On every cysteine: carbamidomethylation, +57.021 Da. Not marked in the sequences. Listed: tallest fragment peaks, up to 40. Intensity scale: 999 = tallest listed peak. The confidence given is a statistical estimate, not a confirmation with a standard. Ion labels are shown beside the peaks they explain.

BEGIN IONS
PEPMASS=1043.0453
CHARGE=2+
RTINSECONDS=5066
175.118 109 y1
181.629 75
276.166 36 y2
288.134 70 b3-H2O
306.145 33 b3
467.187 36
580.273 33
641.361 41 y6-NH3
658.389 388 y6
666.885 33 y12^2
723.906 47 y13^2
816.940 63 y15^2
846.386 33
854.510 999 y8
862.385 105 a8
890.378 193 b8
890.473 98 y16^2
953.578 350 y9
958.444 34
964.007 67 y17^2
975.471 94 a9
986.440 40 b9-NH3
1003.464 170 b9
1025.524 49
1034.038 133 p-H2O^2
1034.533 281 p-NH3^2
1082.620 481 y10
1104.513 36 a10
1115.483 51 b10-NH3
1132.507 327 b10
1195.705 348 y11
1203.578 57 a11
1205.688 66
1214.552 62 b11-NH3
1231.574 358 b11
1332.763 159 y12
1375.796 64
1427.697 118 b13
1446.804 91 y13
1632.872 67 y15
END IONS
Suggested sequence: ASFFGENHLEVPVPTALTR, 0.99
Modifications: none; Error: +3.3 ppm; Bonds covered: 12 of 18; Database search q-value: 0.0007; Specificity: one end was not made by the enzyme

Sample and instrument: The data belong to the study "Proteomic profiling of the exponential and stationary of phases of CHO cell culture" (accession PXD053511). Organism: Cricetulus griseus. Experimental condition: strain: CHO-K1GS (non-antibody producing); material: cell pellet; medium: CD FortiCHO with 4 mM L-glutamine; treatment: cycloheximide before harvest; dose: 100 µg/ml for 5 min; time: 96 h (exponential phase). Proteins were proteolysed with trypsin. Instrument: Orbitrap Eclipse, HCD.